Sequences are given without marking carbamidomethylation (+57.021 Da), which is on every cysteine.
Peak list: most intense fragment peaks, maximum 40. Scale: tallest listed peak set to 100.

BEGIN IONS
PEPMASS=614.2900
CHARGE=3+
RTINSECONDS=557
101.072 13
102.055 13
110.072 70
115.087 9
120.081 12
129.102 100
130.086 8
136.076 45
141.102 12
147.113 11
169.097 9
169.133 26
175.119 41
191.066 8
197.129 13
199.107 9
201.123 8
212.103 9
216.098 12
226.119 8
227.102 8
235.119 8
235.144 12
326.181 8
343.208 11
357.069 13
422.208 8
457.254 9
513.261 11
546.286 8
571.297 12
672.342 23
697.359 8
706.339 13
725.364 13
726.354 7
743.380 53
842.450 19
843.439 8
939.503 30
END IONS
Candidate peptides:
* EGANTDQDAPVATNNPAR	high, 90%
Precursor error: +7.3 ppm; Share of listed intensity explained: 35%; Taxon: Homo sapiens; Observed mass: 1839.848 Da; Residues the ladder does not order: E1-A9, P16-A17
Explained peaks:
y7+: 743.38
y1+: 175.12
y9+: 939.50
y6+: 672.34
y8+: 842.45
imm Q: 101.07
a1+: 102.06
y7-H2O+: 725.36
y5+: 571.30
y3+: 343.21
y4+: 457.25
y3-NH3+: 326.18
y7-NH3+: 726.35

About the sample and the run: The sample under study is from Homo sapiens. The sample: material: peripheral blood mononuclear cells; treatment: untreated control; extract: nuclear proteins; method: Q Exactive LC-MS/MS. Digested with trypsin. Peptides were fragmented with HCD.